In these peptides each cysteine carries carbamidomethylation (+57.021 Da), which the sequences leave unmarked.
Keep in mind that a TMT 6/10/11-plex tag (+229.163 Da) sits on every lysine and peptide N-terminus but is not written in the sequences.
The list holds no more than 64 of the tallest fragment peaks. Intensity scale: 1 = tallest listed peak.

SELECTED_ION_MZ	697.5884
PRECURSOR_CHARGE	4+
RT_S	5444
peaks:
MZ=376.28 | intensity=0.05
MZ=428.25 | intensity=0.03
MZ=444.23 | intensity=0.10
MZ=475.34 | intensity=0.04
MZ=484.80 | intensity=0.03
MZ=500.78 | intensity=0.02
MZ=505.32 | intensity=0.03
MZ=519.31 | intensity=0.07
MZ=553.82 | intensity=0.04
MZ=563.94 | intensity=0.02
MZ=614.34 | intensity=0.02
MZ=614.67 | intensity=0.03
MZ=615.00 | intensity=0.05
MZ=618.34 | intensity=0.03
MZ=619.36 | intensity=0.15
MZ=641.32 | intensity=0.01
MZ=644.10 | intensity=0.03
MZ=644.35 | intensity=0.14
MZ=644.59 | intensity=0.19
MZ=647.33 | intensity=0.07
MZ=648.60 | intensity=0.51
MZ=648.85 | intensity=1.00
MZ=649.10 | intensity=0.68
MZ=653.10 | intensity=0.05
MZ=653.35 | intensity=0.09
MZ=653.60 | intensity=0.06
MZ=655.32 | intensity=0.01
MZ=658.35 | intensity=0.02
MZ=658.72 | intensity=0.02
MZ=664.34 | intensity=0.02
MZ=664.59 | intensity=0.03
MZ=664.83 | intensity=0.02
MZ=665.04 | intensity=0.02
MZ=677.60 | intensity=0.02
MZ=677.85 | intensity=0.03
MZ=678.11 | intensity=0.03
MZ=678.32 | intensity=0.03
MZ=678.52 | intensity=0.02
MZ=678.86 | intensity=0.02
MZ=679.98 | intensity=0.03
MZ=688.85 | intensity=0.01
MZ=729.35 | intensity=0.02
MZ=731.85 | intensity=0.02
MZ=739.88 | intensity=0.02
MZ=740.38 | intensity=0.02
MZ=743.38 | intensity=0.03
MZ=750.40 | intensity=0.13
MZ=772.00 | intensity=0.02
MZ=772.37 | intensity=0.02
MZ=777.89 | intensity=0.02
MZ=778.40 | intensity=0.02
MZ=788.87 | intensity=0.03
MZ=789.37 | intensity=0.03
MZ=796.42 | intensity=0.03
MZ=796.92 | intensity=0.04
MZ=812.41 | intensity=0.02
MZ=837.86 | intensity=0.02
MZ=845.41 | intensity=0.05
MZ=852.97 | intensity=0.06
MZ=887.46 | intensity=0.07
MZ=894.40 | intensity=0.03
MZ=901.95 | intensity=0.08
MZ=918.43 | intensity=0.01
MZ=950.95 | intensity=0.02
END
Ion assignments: 376.28: y1+ +K | 505.32: y2+ +E | 619.36: y3+ +N | 750.40: y4+ +M | 887.46: y5+ +H | 444.23: y5++ | 500.78: y6++ +I | 614.34: y8++ +NI | 678.86: y9++ +E | 743.38: y10++ +E | 428.25: b5++ | 484.80: b6++ +L | 837.86: b11++ | 894.40: b12++ +I | 950.95: b13++ +I | 679.98: b14+++ +H | 777.89: y11-H3PO4++ | 519.31: b7-H3PO4++ | 731.85: b10-H3PO4++ | 788.87: b11-H3PO4++ | 845.41: b12-H3PO4++ | 901.95: b13-H3PO4++ | 778.40: y11-H3PO4++ isotope | 789.37: b11-H3PO4++ isotope
ID: NRNLQLS(+79.97)S(+79.97)EENIIHMNEK
ID confidence: firm, 99%
Modifications: phosphorylation on S7 and phosphorylation on S8
Chemical formula: C105[13C]8H191N31[15N]2O42P2S
Theoretical neutral mass: 2786.3229 Da
Backbone bonds with an ion: 12 of 17
Taxon: Plasmodium falciparum

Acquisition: Sample: Plasmodium falciparum 3D7. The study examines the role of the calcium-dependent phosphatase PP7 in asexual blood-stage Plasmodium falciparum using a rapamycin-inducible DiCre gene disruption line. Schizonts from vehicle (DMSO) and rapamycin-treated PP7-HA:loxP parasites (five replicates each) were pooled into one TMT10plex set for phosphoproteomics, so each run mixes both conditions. The sample: strain: 3D7 DiCre PP7-HA:loxP; material: schizonts (saponin-lysed parasite pellet); medium: RPMI 1640 with Albumax II in human erythrocytes; extract: SMOAC phosphopeptide enrichment, basic reversed-phase fractionation; tmt channels: vehicle (DMSO) vs rapamycin-induced PP7 disruption, 5 each; fraction: fraction 4. The digesting enzyme was trypsin. Spectra from Orbitrap Eclipse, fragmentation method CID.